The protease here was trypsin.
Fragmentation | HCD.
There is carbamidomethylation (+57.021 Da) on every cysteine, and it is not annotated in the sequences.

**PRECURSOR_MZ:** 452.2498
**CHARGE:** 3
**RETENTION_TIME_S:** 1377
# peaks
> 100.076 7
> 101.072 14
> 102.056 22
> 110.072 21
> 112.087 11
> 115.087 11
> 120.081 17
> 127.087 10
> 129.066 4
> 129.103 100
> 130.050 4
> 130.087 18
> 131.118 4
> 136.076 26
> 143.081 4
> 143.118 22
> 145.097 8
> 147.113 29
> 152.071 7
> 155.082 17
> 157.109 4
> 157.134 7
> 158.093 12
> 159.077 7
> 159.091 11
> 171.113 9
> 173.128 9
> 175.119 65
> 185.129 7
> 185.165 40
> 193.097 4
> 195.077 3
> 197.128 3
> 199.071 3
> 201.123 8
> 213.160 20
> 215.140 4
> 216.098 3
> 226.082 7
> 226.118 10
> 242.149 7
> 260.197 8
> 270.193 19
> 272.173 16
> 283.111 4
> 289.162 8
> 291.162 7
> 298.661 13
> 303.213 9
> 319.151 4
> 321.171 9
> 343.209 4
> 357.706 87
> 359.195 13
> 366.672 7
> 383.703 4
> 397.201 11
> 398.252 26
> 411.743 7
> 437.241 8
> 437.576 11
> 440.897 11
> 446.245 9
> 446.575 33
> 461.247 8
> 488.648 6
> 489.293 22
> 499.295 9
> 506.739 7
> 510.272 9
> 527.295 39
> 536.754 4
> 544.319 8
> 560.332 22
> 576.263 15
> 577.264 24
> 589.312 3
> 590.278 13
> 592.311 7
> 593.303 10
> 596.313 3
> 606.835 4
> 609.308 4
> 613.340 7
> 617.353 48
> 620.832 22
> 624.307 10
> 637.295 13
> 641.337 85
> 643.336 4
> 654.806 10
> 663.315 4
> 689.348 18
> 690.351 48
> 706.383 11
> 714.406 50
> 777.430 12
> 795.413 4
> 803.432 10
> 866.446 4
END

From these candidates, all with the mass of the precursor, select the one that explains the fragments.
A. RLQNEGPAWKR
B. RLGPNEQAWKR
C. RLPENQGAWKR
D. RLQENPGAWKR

Answer: D, RLQENPGAWKR. The b and y ions that match come to 12 for A, 7 for B, 8 for C and 14 for D.

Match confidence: 0.99
Fragment assignments: 101.072 -> Imm-Q, 102.056 -> Imm-E, 112.087 -> Imm-R-17, 127.087 -> b2-17^2+, 157.109 -> y1-18, 158.093 -> y1-17, 159.091 -> Imm-W, 175.119 -> y1, 226.118 -> int(PGA), 270.193 -> b2, 303.213 -> y2, 321.171 -> b5^2+, 357.706 -> y6^2+, 398.252 -> b3, 446.245 -> parent-18^3+, 446.575 -> parent-17^3+, 489.293 -> y3, 510.272 -> b4-17, 527.295 -> b4, 560.332 -> y4, 613.340 -> a5, 617.353 -> y5, 624.307 -> b5-17, 641.337 -> b5, 714.406 -> y6, 795.413 -> b7, 866.446 -> b8